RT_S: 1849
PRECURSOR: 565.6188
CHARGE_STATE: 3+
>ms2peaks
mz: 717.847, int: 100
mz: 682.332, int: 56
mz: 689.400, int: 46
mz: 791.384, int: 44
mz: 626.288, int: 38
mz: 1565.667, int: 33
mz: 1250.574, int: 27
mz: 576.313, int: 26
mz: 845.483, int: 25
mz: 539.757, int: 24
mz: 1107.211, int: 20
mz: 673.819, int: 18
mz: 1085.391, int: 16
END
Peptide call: IFALGDS(fo)SSLRDSNGK [long shot, 20%] / IFALGDSS(fo)SLRDSNGK [long shot, 20%] / another sequence or form [toss-up, 60%]
These differ only in where the modification sits.
Observed mass: 1693.835 Da
Peak identities for the first candidate: 539.76 [y10++] | 673.82 [y13-NH3++] | 682.33 [y13++] | 717.85 [y14++] | 791.38 [y15++] | 1250.57 [y12]

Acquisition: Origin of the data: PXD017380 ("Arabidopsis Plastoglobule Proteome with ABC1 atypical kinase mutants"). Sample species: Arabidopsis thaliana. Conditions of this sample: strain: Col-0; time: 2.5 weeks growth; medium: soil, 16 hour photoperiod. Enzyme: trypsin. The experiment used Q Exactive as its mass spectrometer.